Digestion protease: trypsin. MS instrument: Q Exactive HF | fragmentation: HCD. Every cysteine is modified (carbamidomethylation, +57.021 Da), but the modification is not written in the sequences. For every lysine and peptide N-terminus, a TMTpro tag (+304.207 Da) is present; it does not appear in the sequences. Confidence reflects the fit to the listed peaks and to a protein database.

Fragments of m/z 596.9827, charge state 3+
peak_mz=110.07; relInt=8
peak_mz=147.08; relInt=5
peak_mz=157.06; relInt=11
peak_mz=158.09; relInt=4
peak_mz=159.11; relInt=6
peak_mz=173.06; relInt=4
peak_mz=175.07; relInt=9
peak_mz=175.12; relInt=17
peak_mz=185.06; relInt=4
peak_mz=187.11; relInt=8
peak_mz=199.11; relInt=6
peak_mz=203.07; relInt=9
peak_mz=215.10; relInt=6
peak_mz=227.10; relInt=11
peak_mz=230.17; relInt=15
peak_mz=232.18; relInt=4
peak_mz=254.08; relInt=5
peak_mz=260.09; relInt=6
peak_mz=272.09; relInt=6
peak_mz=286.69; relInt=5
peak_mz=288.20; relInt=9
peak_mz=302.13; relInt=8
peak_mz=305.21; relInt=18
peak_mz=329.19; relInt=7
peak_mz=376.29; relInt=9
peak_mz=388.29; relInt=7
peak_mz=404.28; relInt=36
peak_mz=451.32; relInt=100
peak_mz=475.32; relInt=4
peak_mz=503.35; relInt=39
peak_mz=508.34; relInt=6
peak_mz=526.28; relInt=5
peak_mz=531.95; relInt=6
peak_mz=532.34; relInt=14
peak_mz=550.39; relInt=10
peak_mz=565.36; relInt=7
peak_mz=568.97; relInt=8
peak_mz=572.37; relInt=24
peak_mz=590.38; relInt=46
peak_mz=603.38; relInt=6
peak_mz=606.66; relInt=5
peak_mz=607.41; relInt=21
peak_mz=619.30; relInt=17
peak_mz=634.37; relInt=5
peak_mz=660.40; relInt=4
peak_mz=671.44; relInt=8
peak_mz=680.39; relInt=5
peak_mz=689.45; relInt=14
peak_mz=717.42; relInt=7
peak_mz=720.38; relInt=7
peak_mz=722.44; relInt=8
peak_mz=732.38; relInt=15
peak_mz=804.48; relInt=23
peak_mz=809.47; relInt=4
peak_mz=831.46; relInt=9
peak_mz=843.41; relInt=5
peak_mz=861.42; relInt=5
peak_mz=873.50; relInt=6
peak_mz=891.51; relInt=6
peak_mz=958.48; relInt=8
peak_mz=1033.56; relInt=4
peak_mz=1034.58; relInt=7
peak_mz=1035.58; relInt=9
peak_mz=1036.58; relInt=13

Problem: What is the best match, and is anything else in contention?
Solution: GLGAGGNPEIGMNAAR
Match confidence: 99%

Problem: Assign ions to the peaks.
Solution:
158.09 y1-NH3
175.12 y1
305.21 cleaved tag
475.32 b2
532.34 b3
603.38 b4
619.30 y6
660.40 b5
717.42 b6
732.38 y7
831.46 b7
843.41 y8-H2O
861.42 y8
958.48 y9
Probably co-isolated: VVSVDSSSDGVK, charge 3, m/z 596.34; its peaks: y1 451.32, b2 503.35, y2 550.39, b3 590.38, y3 607.41, b4 689.45, y4 722.44, b5 804.48, y5 809.47, b6 891.51